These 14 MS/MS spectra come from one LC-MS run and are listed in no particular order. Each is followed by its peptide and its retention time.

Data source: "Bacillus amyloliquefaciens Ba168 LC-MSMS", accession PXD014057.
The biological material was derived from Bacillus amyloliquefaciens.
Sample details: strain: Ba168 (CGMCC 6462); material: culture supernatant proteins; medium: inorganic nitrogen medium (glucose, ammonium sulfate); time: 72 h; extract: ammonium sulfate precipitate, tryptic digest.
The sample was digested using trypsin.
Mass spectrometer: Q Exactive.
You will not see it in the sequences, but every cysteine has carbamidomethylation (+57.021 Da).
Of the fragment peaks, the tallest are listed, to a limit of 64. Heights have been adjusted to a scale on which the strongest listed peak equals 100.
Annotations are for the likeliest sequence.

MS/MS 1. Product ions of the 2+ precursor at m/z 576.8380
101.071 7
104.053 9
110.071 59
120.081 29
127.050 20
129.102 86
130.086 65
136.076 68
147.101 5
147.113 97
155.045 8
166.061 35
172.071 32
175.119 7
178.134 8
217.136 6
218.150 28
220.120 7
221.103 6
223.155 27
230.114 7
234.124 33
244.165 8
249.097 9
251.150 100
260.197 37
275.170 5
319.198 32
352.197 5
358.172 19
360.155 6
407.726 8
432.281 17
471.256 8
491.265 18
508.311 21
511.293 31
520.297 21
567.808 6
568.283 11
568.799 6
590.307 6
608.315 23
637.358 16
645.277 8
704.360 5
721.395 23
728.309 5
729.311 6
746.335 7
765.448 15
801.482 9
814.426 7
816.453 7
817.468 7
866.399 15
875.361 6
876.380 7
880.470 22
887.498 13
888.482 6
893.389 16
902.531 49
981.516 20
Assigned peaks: y1 +K at 147.113, y2 +A at 218.150, y3 +T at 319.198, y4 +I at 432.281, y7 +QQI at 801.482, y8 +T at 902.531, y9 2+ +H at 520.297, b2 +LH at 251.150, b3 +T at 352.197, b5 +QQ at 608.315, b6 +I at 721.395, y1-H2O at 129.102, y1-NH3 at 130.086, y9-H2O 2+ at 511.293, b5-H2O at 590.307, a2 at 223.155, int(TQ) at 230.114, int(TQQ) at 358.172, int(TQQI) at 471.256, Q immonium at 101.071, H immonium at 110.071
Rank 1: LHTQQIITAK
Match confidence: confident, 99%
Looks chimeric with: GNTDKETFLK/2 at m/z 576.80, with b2 at 172.071, y2 at 260.197, y4 at 508.311, y5 at 637.358, b7 at 746.335, y6 at 765.448
Eluted at 25.3 min

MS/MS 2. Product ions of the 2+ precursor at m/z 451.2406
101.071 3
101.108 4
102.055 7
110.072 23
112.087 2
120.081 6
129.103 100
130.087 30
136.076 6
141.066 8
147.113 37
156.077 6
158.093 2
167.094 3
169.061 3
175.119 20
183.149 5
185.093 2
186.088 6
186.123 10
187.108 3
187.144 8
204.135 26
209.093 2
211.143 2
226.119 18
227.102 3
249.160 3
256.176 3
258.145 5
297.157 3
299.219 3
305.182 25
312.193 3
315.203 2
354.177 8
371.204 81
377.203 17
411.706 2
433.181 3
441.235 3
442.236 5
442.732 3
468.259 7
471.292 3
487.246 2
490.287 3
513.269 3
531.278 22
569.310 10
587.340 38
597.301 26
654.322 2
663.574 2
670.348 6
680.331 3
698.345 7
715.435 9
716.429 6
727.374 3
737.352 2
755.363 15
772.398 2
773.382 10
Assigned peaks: y1 +K at 147.113, y2 +G at 204.135, y3 +T at 305.182, y5 +PE at 531.278, b2 +RV at 256.176, b3 +D at 371.204, b4 +P at 468.259, b5 +E at 597.301, b6 +T at 698.345, b7 +G at 755.363, y1-H2O at 129.103, y1-NH3 at 130.087, y2-H2O at 186.123, y2-NH3 at 187.108, y5-H2O at 513.269, b3-NH3 at 354.177, b4-NH3 2+ at 226.119, b6-H2O at 680.331, b7-H2O at 737.352, a6 at 670.348, a7 at 727.374, p-H2O 2+ at 442.236, p-NH3 2+ at 442.732, int(PE-H2O) at 209.093, int(PE) at 227.102, K immonium at 101.108, E immonium at 102.055, R-NH3 immonium at 112.087
Rank 1: RVDPETGK
Match confidence: confident, 99%
Looks chimeric with: ANKPITEK/2 at m/z 450.76, with b2 at 186.088, y3 at 377.203, y4 at 490.287, y5 at 587.340, y6 at 715.435
Eluted at 12.4 min

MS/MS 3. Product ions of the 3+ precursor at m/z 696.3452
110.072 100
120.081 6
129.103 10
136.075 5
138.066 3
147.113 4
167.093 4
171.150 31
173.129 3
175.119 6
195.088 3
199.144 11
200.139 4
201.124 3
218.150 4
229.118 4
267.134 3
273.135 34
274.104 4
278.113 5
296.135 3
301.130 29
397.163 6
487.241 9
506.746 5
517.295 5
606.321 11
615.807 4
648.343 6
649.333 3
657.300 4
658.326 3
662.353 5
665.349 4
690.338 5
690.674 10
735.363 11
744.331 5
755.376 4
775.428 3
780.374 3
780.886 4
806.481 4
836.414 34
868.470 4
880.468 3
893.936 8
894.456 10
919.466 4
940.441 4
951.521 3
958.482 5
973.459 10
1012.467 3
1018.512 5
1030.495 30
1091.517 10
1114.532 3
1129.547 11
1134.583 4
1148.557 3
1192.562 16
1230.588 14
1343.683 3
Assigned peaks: y1 +R at 175.119, y6 at 606.321, y7 +E at 735.363, y8 +T at 836.414, y9 +H at 973.459, y9 2+ at 487.241, y10 +G at 1030.495, y11 +V at 1129.547, y12 +T at 1230.588, y12 2+ at 615.807, y13 +I at 1343.683, y15 2+ +ES at 780.374, y17 2+ +NI at 893.936, b2 +HY at 301.130, b5 +NIE at 657.300, b6 +S at 744.331, b8 +IT at 958.482, b10 +VG at 1114.532, y10-H2O at 1012.467, y10-H2O 2+ at 506.746, b3-H2O at 397.163, b8-H2O at 940.441, a2 at 273.135, p-H2O 3+ at 690.338, p-NH3 3+ at 690.674, int(GH-CO) at 167.093, int(SI-CO) at 173.129, int(GH) at 195.088, int(SI) at 201.124, int(YN) at 278.113, int(GHT) at 296.135, H immonium at 110.072, Y immonium at 136.075
Rank 1: HYNIESITVGHTETSGVSR
Match confidence: confident, 99%
Eluted at 42.9 min

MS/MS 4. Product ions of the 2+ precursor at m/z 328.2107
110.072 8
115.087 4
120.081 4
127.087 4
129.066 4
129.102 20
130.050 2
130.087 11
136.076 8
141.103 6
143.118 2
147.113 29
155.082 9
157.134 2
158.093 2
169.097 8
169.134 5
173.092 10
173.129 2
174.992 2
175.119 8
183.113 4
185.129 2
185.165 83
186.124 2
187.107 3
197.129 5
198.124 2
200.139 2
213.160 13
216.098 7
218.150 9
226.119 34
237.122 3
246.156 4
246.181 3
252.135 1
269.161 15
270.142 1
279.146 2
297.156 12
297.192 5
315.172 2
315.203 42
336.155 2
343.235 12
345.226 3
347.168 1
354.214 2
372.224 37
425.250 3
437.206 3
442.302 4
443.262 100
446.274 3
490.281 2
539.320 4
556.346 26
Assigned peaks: y1 +K at 147.113, y2 +A at 218.150, y3 +P at 315.203, y4 +G at 372.224, y5 +A at 443.262, y6 +I at 556.346, b2 +VI at 213.160, y1-H2O at 129.102, y1-NH3 at 130.087, y2-H2O at 200.139, y3-H2O at 297.192, y4-H2O at 354.214, y6-NH3 at 539.320, a2 at 185.165, int(GP-CO) at 127.087, int(AG) at 129.066, int(PA-CO) at 141.103, int(GP) at 155.082, int(IA-CO) at 157.134, int(PA) at 169.097, int(IA) at 185.129, int(AGP) at 226.119, int(AGPA) at 297.156
Rank 1: VIAGPAK
Match confidence: confident, 99%
Eluted at 15.5 min

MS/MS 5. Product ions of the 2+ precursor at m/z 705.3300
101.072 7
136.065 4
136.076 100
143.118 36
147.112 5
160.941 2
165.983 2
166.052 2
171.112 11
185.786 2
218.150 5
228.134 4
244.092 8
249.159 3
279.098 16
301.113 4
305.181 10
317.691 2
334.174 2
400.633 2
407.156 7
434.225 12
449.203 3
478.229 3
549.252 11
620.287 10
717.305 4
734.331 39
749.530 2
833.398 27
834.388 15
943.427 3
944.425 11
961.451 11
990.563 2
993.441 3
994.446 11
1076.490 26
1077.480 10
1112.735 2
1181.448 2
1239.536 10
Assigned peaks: y1 +K at 147.112, y2 +A at 218.150, y3 +S at 305.181, y4 +E at 434.225, y5 +D at 549.252, y6 +A at 620.287, y7 +N at 734.331, y8 +V at 833.398, y9 +Q at 961.451, y10 +D at 1076.490, y11 +Y at 1239.536, b2 +GL at 171.112, b3 +Y at 334.174, b4 +D at 449.203, y7-NH3 at 717.305, y9-NH3 at 944.425, a2 at 143.118, int(QV) at 228.134, int(DQ) at 244.092, int(YD) at 279.098, int(NAD) at 301.113, int(YDQ) at 407.156, Q immonium at 101.072, Y immonium at 136.076
Rank 1: GLYDQVNADESAK
Match confidence: confident, 99%
Eluted at 36.1 min

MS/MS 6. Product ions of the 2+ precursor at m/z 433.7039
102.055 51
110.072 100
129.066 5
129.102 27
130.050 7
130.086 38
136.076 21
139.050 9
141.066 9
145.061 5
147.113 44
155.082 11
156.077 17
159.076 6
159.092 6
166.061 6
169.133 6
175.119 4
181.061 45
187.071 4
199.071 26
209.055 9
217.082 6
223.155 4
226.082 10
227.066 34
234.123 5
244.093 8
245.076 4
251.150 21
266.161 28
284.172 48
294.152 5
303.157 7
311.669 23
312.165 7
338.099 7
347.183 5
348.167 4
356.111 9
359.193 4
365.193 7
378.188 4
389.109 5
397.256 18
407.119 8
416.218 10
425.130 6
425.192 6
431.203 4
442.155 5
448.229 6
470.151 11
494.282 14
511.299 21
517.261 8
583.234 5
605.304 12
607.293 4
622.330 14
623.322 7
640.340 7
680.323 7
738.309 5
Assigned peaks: y1 +K at 147.113, y2 +H at 284.172, y3 +L at 397.256, y4 +N at 511.299, y5 +E at 640.340, y6 2+ +D at 378.188, b2 +[Gln->pyro-Glu]-QD at 227.066, b3 +E at 356.111, b4 +N at 470.151, b5 +L at 583.234, y1-H2O at 129.102, y1-NH3 at 130.086, y2-H2O at 266.161, y5-H2O at 622.330, y5-H2O 2+ at 311.669, y5-NH3 2+ at 312.165, b2-H2O at 209.055, b3-H2O at 338.099, a2 at 199.071, a4 at 442.155, p-NH3 2+ at 425.192, int(DE-CO) at 217.082, int(LH-CO) at 223.155, int(EN-H2O) at 226.082, int(EN) at 244.093, int(DE) at 245.076, int(LH) at 251.150, int(NLH) at 365.193, E immonium at 102.055, H immonium at 110.072
Rank 1: [Gln->pyro-Glu]-QDENLHK
Match confidence: confident, 99%
Eluted at 15.5 min

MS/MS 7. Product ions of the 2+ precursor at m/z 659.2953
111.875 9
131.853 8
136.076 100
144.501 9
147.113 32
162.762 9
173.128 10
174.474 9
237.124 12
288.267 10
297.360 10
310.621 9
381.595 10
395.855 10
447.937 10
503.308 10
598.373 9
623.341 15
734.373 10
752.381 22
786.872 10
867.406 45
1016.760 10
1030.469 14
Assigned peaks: y1 +K at 147.113, y5 at 623.341, y6 +E at 752.381, y7 +D at 867.406, y8 +Y at 1030.469, y6-H2O at 734.373, Y immonium at 136.076
Rank 1: EGTYDETFEVK
Match confidence: confident, 99%
Eluted at 42.3 min

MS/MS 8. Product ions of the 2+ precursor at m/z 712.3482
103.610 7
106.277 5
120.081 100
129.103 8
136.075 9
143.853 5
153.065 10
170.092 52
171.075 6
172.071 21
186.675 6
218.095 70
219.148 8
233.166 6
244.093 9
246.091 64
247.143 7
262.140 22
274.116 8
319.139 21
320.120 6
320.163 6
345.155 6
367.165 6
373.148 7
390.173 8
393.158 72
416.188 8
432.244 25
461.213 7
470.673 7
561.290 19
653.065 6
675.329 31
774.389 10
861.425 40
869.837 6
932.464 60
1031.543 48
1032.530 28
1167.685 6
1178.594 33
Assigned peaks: y2 +DK at 262.140, y4 +GL at 432.244, y5 +E at 561.290, y6 +N at 675.329, y7 +V at 774.389, y8 +S at 861.425, y9 +A at 932.464, y10 +V at 1031.543, y11 +F at 1178.594, b2 +NM at 246.091, b3 +F at 393.158, y1-H2O at 129.103, a2 at 218.095, int(FV-CO) at 219.148, int(NE) at 244.093, int(FV) at 247.143, F immonium at 120.081
Rank 1: NMFVASVNEGLDK
Match confidence: confident, 99%
Eluted at 52.5 min

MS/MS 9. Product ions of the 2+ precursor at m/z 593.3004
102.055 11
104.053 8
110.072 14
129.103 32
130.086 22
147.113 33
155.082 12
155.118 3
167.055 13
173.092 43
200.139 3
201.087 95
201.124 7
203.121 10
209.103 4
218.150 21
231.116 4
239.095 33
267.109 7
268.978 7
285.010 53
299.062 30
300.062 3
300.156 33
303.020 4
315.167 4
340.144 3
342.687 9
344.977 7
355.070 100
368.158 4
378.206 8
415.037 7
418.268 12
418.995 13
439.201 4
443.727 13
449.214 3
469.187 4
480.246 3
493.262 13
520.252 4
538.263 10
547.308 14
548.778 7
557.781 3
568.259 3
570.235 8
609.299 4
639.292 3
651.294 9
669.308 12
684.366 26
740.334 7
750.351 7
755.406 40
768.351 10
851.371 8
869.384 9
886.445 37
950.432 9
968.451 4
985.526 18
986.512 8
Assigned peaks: y1 +K at 147.113, y2 +A at 218.150, y4 +TV at 418.268, y5 +E at 547.308, y6 +H at 684.366, y6 2+ at 342.687, y7 +A at 755.406, y7 2+ at 378.206, y8 +M at 886.445, y8 2+ at 443.727, y9 2+ +V at 493.262, y10 2+ +E at 557.781, b2 +AE at 201.087, b3 +V at 300.156, b6 +MAH at 639.292, b8 +ET at 869.384, b9 +V at 968.451, b10 2+ +A at 520.252, y1-H2O at 129.103, y1-NH3 at 130.086, y2-H2O at 200.139, y2-NH3 at 201.124, y10-H2O 2+ at 548.778, b8-H2O at 851.371, b9-H2O at 950.432, a2 at 173.092, int(VM-CO) at 203.121, int(AH) at 209.103, int(VM) at 231.116, int(HE) at 267.109, int(MAH) at 340.144, int(HET) at 368.158, int(MAHE) at 469.187, E immonium at 102.055, M immonium at 104.053, H immonium at 110.072
Rank 1: AEVMAHETVAK
Match confidence: confident, 99%
Eluted at 19.8 min

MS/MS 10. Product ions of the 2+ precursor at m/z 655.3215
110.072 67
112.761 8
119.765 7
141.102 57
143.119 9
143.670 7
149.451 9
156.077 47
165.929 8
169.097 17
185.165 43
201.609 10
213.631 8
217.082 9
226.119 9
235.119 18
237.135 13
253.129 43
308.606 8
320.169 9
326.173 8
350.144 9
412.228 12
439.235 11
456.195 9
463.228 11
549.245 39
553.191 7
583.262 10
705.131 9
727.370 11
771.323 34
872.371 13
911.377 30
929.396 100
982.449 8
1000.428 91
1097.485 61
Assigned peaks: y4 at 583.262, y6 +GM at 771.323, y7 +T at 872.371, y8 +G at 929.396, y9 +A at 1000.428, y10 +P at 1097.485, y10 2+ at 549.245, b8 at 727.370, y2-H2O at 320.169, y8-H2O at 911.377, y8-H2O 2+ at 456.195, a2 at 185.165, int(PA-CO) at 141.102, int(PA) at 169.097, int(PAG) at 226.119
Rank 1: LVPAGTGMMNYR
Match confidence: confident, 99%
Eluted at 46.8 min

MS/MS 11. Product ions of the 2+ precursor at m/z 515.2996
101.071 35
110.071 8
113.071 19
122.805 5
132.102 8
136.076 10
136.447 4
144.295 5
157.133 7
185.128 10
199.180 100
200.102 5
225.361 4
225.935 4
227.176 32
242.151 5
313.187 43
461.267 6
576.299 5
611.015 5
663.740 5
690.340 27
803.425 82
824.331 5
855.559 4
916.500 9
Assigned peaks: y4 at 461.267, y5 +D at 576.299, y6 +N at 690.340, y7 +L at 803.425, y8 +I at 916.500, b2 +LI at 227.176, a2 at 199.180
Rank 1: LILNDNTVK
Match confidence: confident, 98%
Eluted at 37.6 min

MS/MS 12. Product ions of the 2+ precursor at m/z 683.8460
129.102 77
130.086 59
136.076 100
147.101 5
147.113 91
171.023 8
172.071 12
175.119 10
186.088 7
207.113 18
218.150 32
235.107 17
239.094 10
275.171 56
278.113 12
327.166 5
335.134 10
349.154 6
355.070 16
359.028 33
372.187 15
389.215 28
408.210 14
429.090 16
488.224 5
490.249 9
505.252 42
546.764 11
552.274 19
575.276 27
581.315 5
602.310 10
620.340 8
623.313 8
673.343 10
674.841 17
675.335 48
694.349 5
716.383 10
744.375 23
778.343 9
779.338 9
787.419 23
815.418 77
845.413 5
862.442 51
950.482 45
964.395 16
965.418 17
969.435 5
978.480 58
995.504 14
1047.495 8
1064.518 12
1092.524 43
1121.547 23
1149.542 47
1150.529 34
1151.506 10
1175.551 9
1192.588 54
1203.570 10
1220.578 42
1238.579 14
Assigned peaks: y1 +K at 147.113, y2 +A at 218.150, y3 +G at 275.171, y4 +N at 389.215, y5 +Y at 552.274, y6 +A at 623.313, y7 +A at 694.349, y9 +PA at 862.442, b2 +YA at 235.107, b3 +N at 349.154, b4 +R at 505.252, b5 +P at 602.310, b6 +A at 673.343, b7 +A at 744.375, b8 +A at 815.418, b8 2+ at 408.210, b9 +Y at 978.480, b10 +N at 1092.524, b10 2+ at 546.764, b11 +G at 1149.542, b11 2+ at 575.276, b12 +A at 1220.578, y1-H2O at 129.102, y1-NH3 at 130.086, y4-NH3 at 372.187, y9-NH3 at 845.413, b4-NH3 at 488.224, a2 at 207.113, a7 at 716.383, a8 at 787.419, a9 at 950.482, a11 at 1121.547, a12 at 1192.588, p-H2O 2+ at 674.841, p-NH3 2+ at 675.335, int(NG) at 172.071, int(AN) at 186.088, int(YN) at 278.113, int(YNG) at 335.134, Y immonium at 136.076
Rank 1: YANRPAAAYNGAK
Match confidence: confident, 99%
Eluted at 18.5 min

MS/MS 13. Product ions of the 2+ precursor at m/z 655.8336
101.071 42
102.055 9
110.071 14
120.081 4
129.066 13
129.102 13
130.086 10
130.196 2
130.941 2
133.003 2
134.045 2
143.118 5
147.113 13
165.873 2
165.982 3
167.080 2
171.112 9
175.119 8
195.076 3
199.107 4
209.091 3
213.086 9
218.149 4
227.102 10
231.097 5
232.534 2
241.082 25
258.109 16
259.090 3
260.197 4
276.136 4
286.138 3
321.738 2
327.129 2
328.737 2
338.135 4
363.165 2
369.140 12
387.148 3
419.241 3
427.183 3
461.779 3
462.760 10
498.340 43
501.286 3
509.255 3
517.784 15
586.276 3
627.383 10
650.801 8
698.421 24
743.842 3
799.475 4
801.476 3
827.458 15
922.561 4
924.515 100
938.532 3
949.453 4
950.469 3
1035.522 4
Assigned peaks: y1 +R at 175.119, y4 +PLL at 498.340, y5 +E at 627.383, y6 +A at 698.421, y7 +E at 827.458, y8 +P at 924.515, y8 2+ at 462.760, b2 +EE at 259.090, b3 +Q at 387.148, y9-H2O 2+ at 517.784, b2-H2O at 241.082, b3-H2O at 369.140, a1 at 102.055, a2 at 231.097, int(PE-CO) at 199.107, int(PE-H2O) at 209.091, int(PE) at 227.102, int(EQ) at 258.109, int(PEAE) at 427.183, Q immonium at 101.071
Rank 1: EEQPEAEPLLR
Match confidence: confident, 99%
Eluted at 40.9 min

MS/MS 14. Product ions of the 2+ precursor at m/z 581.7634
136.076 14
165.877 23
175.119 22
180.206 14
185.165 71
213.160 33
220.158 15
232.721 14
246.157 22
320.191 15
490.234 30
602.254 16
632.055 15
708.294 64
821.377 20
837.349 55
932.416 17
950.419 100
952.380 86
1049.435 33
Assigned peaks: y1 +R at 175.119, y3 +WE at 490.234, y6 +SME at 837.349, y7 +D at 952.380, y8 +P at 1049.435, y4-NH3 at 602.254
Rank 1: IPDSMEWER
Match confidence: confident, 99%
Eluted at 47.8 min